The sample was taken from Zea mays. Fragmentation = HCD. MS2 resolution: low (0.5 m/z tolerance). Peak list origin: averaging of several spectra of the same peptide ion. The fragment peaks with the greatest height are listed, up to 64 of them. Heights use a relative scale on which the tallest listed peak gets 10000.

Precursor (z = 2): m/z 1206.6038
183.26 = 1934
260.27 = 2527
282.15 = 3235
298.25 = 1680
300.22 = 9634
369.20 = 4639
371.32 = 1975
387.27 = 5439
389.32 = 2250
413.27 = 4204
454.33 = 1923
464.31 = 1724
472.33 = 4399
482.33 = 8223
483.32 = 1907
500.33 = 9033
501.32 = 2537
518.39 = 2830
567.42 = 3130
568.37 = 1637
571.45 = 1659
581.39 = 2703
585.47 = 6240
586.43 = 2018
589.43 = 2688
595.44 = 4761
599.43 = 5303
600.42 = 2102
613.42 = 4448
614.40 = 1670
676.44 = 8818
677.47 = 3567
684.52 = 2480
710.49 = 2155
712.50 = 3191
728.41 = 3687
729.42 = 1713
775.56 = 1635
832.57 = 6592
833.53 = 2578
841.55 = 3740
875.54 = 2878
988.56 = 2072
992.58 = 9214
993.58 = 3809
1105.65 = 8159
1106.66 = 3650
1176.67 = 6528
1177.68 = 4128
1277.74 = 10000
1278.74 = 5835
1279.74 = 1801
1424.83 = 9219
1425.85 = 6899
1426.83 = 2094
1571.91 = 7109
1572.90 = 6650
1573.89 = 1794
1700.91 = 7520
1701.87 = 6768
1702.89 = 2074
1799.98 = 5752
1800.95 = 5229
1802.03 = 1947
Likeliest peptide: LPSDSIVEFFTALC[Carbamidomethyl]GVSAEELK
Conf.: confident, 99%
Runners-up: nothing close
Mods: carbamidomethylation on C14
Fragment assignments: [(260.27, "y2+"), (389.32, "y3+"), (518.39, "y4+"), (589.43, "y5+"), (676.44, "y6+"), (775.56, "y7+"), (832.57, "y8+"), (992.58, "y9+"), (1105.65, "y10+"), (1176.67, "y11+"), (1277.74, "y12+"), (1424.83, "y13+"), (1571.91, "y14+"), (1700.91, "y15+"), (1799.98, "y16+"), (298.25, "b3+"), (413.27, "b4+"), (500.33, "b5+"), (613.42, "b6+"), (712.50, "b7+"), (841.55, "b8+"), (988.56, "b9+"), (371.32, "y3-H2O+"), (571.45, "y5-H2O+"), (482.33, "b5-H2O+"), (595.44, "b6-H2O+"), (183.26, "a2+"), (472.33, "a5+"), (684.52, "a7+"), (483.32, "b5-H2O+ iso1"), (614.40, "b6+ iso1"), (677.47, "y6+ iso1"), (833.53, "y8+ iso1"), (993.58, "y9+ iso1"), (1106.66, "y10+ iso1"), (1177.68, "y11+ iso1"), (1278.74, "y12+ iso1"), (1425.85, "y13+ iso1"), (1572.90, "y14+ iso1"), (1701.87, "y15+ iso1"), (1800.95, "y16+ iso1")]